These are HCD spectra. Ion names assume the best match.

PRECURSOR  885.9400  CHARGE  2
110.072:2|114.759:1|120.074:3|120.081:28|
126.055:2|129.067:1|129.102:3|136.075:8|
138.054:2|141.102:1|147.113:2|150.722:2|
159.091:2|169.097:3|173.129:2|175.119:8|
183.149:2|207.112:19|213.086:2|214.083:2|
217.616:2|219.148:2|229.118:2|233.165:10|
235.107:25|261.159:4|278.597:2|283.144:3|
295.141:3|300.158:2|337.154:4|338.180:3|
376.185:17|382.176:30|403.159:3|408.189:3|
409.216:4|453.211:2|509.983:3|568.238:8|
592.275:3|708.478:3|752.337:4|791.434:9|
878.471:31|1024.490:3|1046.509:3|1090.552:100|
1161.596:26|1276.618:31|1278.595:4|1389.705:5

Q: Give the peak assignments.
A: 175.119 is y1+ | 338.180 is y2+ | 409.216 is y3+ | 791.434 is y7+ | 878.471 is y8+ | 1090.552 is y10+ | 1161.596 is y11+ | 1276.618 is y12+ | 1389.705 is y13+ | 235.107 is b2+ | 382.176 is b3+ | 592.275 is b5-H2O+ | 207.112 is a2+ | 141.102 is int. AP-CO | 169.097 is int. AP | 213.086 is int. PD | 229.118 is int. ID | 233.165 is int. FI-CO | 261.159 is int. FI | 295.141 is int. FF | 300.158 is int. IDA | 376.185 is int. FID | 120.081 is F immonium | 136.075 is Y immonium

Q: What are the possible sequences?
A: SFFIDAPDSPATLAYR
Confidence in the match: 99%
Other candidates: none